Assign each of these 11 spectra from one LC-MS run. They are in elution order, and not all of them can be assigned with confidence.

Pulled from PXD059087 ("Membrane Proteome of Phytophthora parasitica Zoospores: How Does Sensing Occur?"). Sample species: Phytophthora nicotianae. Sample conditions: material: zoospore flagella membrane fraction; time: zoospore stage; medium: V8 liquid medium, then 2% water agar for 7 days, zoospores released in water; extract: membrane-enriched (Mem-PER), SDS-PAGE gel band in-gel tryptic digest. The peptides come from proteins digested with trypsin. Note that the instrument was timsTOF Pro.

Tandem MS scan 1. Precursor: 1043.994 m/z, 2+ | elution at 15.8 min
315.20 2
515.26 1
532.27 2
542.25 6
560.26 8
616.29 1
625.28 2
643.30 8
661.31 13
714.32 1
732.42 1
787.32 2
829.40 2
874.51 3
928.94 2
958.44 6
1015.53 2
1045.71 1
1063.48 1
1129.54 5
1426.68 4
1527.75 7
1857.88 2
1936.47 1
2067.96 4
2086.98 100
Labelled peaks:
m/z 2086.98: precursor
m/z 661.31: b6
m/z 643.30: b6-H2O
m/z 560.26: b5
m/z 1527.75: y15
m/z 958.44: b9
m/z 542.25: b5-H2O
m/z 1129.54: y11
m/z 1426.68: y14
m/z 532.27: a5
m/z 829.40: b8
m/z 928.94: y18++
m/z 315.20: y3
Likeliest peptide: TEETVTPAEPEAETSAEPAK, 90%
Modified residues: none
Cleavage: one end was not made by the enzyme

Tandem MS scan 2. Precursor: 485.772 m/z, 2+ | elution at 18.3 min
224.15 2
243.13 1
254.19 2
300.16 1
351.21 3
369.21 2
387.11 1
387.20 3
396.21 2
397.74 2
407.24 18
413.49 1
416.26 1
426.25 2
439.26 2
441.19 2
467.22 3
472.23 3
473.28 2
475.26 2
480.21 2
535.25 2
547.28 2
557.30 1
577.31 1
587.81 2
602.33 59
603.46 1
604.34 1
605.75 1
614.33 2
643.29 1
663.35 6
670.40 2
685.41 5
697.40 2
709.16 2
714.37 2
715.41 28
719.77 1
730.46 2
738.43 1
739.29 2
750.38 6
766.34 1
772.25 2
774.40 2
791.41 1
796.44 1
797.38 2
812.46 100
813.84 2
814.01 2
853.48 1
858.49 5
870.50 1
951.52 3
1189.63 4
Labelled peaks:
m/z 812.46: y7
m/z 602.33: y5
m/z 715.41: y6
m/z 351.21: b4-H2O
m/z 697.40: y6-H2O
m/z 397.74: y7-H2O++
m/z 369.21: b4
m/z 416.26: y3
Likeliest peptide: SAPLDALQR, 95%
Modified residues: none
Cleavage: one end was not made by the enzyme

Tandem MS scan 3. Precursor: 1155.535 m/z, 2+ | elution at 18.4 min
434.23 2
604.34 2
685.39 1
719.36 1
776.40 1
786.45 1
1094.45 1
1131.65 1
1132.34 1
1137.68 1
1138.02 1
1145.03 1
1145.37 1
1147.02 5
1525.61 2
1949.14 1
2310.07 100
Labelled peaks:
m/z 2310.07: precursor
m/z 1147.02: precursor-NH3++
m/z 434.23: y4
m/z 604.34: y6
m/z 685.39: b7
m/z 786.45: b8
m/z 719.36: y7
Likeliest peptide: LTVTAAQTANSC(+57.02)NSDGN(+0.98)GIADTK, 55%

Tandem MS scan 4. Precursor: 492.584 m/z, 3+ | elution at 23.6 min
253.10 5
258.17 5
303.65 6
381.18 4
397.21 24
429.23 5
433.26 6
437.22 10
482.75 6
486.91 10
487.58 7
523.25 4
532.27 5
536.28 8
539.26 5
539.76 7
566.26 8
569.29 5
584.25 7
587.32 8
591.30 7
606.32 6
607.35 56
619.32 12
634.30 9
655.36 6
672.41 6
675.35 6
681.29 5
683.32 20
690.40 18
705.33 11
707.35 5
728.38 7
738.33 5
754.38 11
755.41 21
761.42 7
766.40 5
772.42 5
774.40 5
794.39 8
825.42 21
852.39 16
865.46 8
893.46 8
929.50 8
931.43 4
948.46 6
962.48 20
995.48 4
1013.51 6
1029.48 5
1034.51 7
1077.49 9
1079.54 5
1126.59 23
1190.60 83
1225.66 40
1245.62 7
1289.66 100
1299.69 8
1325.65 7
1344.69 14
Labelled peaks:
m/z 1289.66: y11
m/z 1190.60: y10
m/z 607.35: y5
m/z 1225.66: y11-CH4SO
m/z 397.21: y3
m/z 1126.59: y10-CH4SO
m/z 825.42: y7
m/z 962.48: y8
m/z 852.39: b7-NH3
m/z 754.38: y6
m/z 705.33: b6-NH3
m/z 486.91: precursor-NH3+++
m/z 634.30: b5-NH3
m/z 1077.49: y9
m/z 761.42: y7-CH4SO
m/z 948.46: b8-H2O
m/z 1013.51: y9-CH4SO
m/z 539.26: y9++
m/z 1079.54: b9
Likeliest peptide: WVLN(+0.98)HAM(+15.99)PIYSK, 98%
Modified residues: deamidation on N4 and oxidation on M7

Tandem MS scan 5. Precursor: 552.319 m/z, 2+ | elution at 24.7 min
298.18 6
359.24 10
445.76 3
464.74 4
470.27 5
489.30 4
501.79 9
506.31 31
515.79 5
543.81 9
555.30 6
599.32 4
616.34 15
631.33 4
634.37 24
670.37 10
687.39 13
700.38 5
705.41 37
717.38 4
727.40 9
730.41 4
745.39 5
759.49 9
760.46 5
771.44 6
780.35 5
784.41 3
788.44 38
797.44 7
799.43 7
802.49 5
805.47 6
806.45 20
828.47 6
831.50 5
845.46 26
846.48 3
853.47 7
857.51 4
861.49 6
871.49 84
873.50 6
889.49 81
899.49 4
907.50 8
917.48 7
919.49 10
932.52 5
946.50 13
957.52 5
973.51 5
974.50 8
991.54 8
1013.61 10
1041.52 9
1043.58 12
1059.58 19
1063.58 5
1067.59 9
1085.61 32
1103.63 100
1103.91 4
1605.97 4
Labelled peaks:
m/z 1103.63: precursor
m/z 871.49: y8-H2O
m/z 889.49: y8
m/z 788.44: y7
m/z 705.41: y6
m/z 506.31: y4
m/z 634.37: y5
m/z 359.24: y3
m/z 501.79: y9++
m/z 298.18: b3-H2O
m/z 745.39: b7
m/z 470.27: b5
Likeliest peptide: TITT(-18.01)AQFALR, 65% / TIT(-18.01)TAQFALR, 20%
The site of the modification is ambiguous.

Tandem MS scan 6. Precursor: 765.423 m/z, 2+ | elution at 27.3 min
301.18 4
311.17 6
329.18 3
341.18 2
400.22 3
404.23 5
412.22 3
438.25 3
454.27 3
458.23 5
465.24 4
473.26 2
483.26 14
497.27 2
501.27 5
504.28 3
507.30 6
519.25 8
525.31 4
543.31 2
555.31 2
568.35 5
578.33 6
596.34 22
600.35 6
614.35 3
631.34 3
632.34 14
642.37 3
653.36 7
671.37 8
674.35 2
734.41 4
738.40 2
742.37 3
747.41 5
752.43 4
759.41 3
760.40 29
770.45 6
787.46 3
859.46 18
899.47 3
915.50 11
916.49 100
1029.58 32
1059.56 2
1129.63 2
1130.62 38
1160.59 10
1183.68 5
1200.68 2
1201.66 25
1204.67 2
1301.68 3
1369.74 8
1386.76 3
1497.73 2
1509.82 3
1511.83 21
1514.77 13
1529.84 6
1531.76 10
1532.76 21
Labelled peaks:
m/z 916.49: y9
m/z 1130.62: y11
m/z 1029.58: y10
m/z 760.40: y7
m/z 1201.66: y12
m/z 596.34: b7-H2O
m/z 859.46: y8
m/z 483.26: b6-H2O
m/z 632.34: y6
m/z 519.25: y5
m/z 671.37: b8
m/z 1369.74: y14-H2O
m/z 653.36: b8-H2O
m/z 770.45: b9
m/z 1529.84: precursor
m/z 311.17: b4-H2O
m/z 501.27: b6
m/z 404.23: y4
m/z 752.43: b9-H2O
m/z 614.35: b7
m/z 400.22: b5
m/z 899.47: y9-NH3
m/z 329.18: b4
Likeliest peptide: AASVATIGVQLN(+0.98)TGAR, 99%
Modified residues: deamidation on N12

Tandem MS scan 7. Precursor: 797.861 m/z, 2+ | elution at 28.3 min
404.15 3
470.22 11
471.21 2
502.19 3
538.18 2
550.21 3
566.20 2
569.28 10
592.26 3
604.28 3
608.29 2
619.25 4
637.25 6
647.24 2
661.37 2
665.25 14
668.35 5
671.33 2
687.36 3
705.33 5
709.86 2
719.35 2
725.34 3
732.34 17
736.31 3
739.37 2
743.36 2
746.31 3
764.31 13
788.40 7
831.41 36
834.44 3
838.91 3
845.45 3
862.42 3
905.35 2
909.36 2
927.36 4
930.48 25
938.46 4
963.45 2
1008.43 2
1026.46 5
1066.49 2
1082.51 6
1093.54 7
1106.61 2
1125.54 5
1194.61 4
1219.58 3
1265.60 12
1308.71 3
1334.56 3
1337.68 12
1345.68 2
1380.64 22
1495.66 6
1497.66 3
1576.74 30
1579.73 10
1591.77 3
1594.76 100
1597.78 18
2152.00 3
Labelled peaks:
m/z 831.41: y6
m/z 930.48: y7
m/z 1380.64: y11
m/z 665.25: b6
m/z 764.31: b7
m/z 1265.60: y10
m/z 470.22: y3
m/z 569.28: y4
m/z 1093.54: y8
m/z 637.25: a6
m/z 1495.66: y12
m/z 1026.46: b9
m/z 668.35: y5
m/z 927.36: b8
m/z 746.31: b7-H2O
m/z 647.24: b6-H2O
m/z 1008.43: b9-H2O
m/z 909.36: b8-H2O
Likeliest peptide: VDDN(+0.98)GYVYVVC(+57.02)YK, 98%
Modified residues: deamidation on N4 and carbamidomethylation on C11

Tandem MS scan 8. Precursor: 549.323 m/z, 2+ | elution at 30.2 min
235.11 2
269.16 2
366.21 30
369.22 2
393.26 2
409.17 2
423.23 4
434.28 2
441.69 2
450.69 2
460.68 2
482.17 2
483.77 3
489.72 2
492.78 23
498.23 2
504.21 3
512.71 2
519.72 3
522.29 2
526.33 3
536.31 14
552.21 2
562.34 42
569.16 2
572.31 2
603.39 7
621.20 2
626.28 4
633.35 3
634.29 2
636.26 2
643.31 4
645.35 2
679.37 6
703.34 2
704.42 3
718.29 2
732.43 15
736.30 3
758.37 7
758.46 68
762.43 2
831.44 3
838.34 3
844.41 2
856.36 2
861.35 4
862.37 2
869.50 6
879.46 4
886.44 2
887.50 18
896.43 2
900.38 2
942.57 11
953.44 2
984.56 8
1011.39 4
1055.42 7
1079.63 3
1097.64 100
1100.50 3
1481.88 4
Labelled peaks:
m/z 1097.64: precursor
m/z 758.46: y7
m/z 562.34: y5
m/z 366.21: y3
m/z 492.78: y9++
m/z 887.50: y8
m/z 732.43: b7
m/z 536.31: b5
m/z 942.57: b9
m/z 984.56: y9
m/z 603.39: internal-PVPVPL
m/z 869.50: y8-H2O
m/z 483.77: y9-H2O++
m/z 269.16: y2
Likeliest peptide: LPEPVPVPLH, 99%
Modified residues: none
Cleavage: one end was not made by the enzyme

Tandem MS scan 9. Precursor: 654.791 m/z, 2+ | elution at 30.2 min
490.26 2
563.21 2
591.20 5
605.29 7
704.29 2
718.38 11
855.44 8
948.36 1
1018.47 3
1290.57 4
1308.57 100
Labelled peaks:
m/z 1308.57: precursor
m/z 718.38: y6
m/z 855.44: y7
m/z 605.29: y5
m/z 591.20: b4
m/z 563.21: a4
m/z 704.29: b5
m/z 490.26: y4
m/z 948.36: b7
Likeliest peptide: C(+39.99)FYHLDEVSR, 70%

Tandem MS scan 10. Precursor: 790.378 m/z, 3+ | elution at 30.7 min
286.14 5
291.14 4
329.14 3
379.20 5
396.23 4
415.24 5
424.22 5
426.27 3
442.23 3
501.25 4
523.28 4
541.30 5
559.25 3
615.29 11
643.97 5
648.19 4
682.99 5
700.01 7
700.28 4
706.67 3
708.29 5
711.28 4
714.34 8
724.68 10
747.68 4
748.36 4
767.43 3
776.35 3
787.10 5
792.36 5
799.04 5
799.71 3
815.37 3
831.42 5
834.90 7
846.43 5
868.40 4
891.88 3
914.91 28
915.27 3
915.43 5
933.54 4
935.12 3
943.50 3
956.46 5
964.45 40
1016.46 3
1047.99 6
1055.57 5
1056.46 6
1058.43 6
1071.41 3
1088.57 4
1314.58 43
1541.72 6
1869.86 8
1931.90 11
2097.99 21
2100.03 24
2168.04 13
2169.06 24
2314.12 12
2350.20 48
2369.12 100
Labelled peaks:
m/z 2369.12: precursor
m/z 1314.58: y11
m/z 964.45: y16++
m/z 914.91: y15++
m/z 2169.06: y19
m/z 2097.99: y18
m/z 714.34: y12++
m/z 834.90: y14++
m/z 700.01: y18+++
m/z 1055.57: b10
m/z 541.30: b6
m/z 424.22: b5-H2O
m/z 501.25: y4-NH3
m/z 523.28: b6-H2O
m/z 815.37: y6
m/z 329.14: b4
m/z 442.23: b5
Likeliest peptide: EAAGIVC(+57.02)QLLPADDTC(+57.02)HE(+14.02)DLK, 20% / EAAGIVC(+57.02)QLLPADDTC(+57.02)HED(+14.02)LK, 15%
The site of the modification is ambiguous.

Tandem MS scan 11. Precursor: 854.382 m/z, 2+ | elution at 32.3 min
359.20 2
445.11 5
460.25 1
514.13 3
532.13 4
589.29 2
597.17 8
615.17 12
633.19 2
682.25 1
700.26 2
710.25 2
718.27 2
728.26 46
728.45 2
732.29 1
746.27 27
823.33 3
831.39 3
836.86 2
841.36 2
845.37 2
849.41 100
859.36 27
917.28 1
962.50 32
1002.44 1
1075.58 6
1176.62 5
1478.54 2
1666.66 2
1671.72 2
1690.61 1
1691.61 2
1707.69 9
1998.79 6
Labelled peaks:
m/z 849.41: y7
m/z 728.26: b7-H2O
m/z 962.50: y8
m/z 746.27: b7
m/z 859.36: b8
m/z 615.17: b6-H2O
m/z 1075.58: y9
m/z 445.11: b4
m/z 1176.62: y10
m/z 532.13: b5
m/z 514.13: b5-H2O
m/z 831.39: y7-H2O
m/z 845.37: precursor-H2O++
m/z 633.19: b6
m/z 589.29: y5
m/z 359.20: y3
m/z 460.25: y4
Likeliest peptide: C(+39.99)EDGSTIIPYETPSR, 70%